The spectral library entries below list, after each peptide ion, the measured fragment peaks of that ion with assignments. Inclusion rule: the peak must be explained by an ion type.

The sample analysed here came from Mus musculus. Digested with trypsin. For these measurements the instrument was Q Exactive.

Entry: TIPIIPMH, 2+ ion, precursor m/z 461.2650
  384.17 ... 100 "y3"
  497.25 ... 51 "y4"
  187.14 ... 44 "a2"
  156.08 ... 29 "y1"
  354.20 ... 28 "y6(2+)"
  183.15 ... 25 "int. IP-CO"
  211.14 ... 21 "int. IP"
  86.10 ... 13 "imm(L/I)"
  610.34 ... 10 "y5"
  287.12 ... 10 "y2"
  324.23 ... 9 "int. IPI"
  70.07 ... 9 "imm(P)"
  421.28 ... 8 "int. PIIP"
  366.16 ... 6 "y3-H2O"
  215.14 ... 5 "b2"
  110.07 ... 5 "imm(H)"
  479.24 ... 4 "y4-H2O"
  552.32 ... 3 "int. PIIPM"
  342.18 ... 2 "int. IPM"
  201.11 ... 2 "int. PM-CO"
  229.10 ... 2 "int. PM"
  227.18 ... 1 "int. II"
  199.18 ... 1 "int. II-CO"
  104.05 ... 1 "imm(M)"
Chance of being right: 99%

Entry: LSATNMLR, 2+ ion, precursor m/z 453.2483
  705.37 ... 100 "y6"
  634.33 ... 85 "y5"
  533.29 ... 81 "y4"
  86.10 ... 71 "imm(L/I)"
  792.40 ... 56 "y7"
  173.13 ... 36 "a2"
  388.20 ... 28 "y7-NH3(2+)"
  175.12 ... 27 "y1"
  201.12 ... 22 "b2"
  183.11 ... 18 "b2-H2O"
  419.24 ... 17 "y3"
  288.20 ... 15 "y2"
  271.18 ... 11 "y2-NH3"
  254.15 ... 11 "b3-H2O"
  387.70 ... 7 "y7-H2O(2+)"
  373.21 ... 6 "b4"
  104.05 ... 6 "imm(M)"
  402.22 ... 6 "y3-NH3"
  344.18 ... 5 "y6-H2O(2+)"
  216.10 ... 5 "int. TN"
Chance of being right: 99%

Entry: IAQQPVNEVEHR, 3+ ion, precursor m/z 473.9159
  979.49 ... 100 "y8"
  783.37 ... 57 "y6"
  882.44 ... 21 "y7"
  545.27 ... 18 "y9-H2O(2+)"
  669.33 ... 14 "y5"
  540.29 ... 13 "y4"
  490.25 ... 12 "y8(2+)"
  441.22 ... 11 "y3"
  312.18 ... 9 "y2"
  766.35 ... 9 "y6-NH3"
  1090.53 ... 9 "y9-NH3"
  962.47 ... 9 "y8-NH3"
  1107.55 ... 8 "y9"
  609.30 ... 5 "y10-H2O(2+)"
  175.12 ... 3 "y1"
  169.13 ... 3 "int. PV-CO"
  157.13 ... 3 "a2"
  257.12 ... 3 "int. QQ"
  200.10 ... 2 "int. AQ"
  440.21 ... 2 "int. PVNE"
  328.16 ... 2 "int. AQQ"
  185.13 ... 2 "b2"
  865.41 ... 2 "y7-NH3"
  392.19 ... 1 "y6(2+)"
  313.19 ... 1 "b3"
  101.07 ... 1 "imm(Q)"
  481.74 ... 1 "y8-NH3(2+)"
  765.36 ... 1 "y6-H2O"
  538.30 ... 1 "b5"
  197.13 ... 1 "int. PV"
Chance of being right: 99%

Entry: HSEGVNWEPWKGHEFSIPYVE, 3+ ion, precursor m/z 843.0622
  939.40 ... 100 "b8"
  810.35 ... 52 "b7"
  945.42 ... 49 "b16-H2O(2+)"
  1010.97 ... 47 "b17(2+)"
  624.27 ... 36 "b6"
  507.24 ... 32 "y4"
  954.42 ... 28 "b16(2+)"
  1002.46 ... 24 "b17-NH3(2+)"
  911.40 ... 23 "a8"
  261.12 ... 22 "int. PY"
  837.38 ... 20 "b14(2+)"
  233.13 ... 19 "int. PY-CO"
  510.23 ... 17 "b5"
  782.36 ... 16 "a7"
  360.19 ... 9 "int. PYV"
  1001.96 ... 9 "b17-H2O(2+)"
  910.92 ... 8 "b15(2+)"
  792.34 ... 7 "b7-H2O"
  482.23 ... 7 "a5"
  247.13 ... 7 "y2"
  225.10 ... 7 "b2"
  735.36 ... 7 "int. PWKGHE"
  901.90 ... 6 "b15-H2O(2+)"
  772.86 ... 5 "b13(2+)"
  284.14 ... 5 "int. PW"
  828.87 ... 4 "b14-NH3(2+)"
  492.22 ... 4 "b5-H2O"
Chance of being right: 99%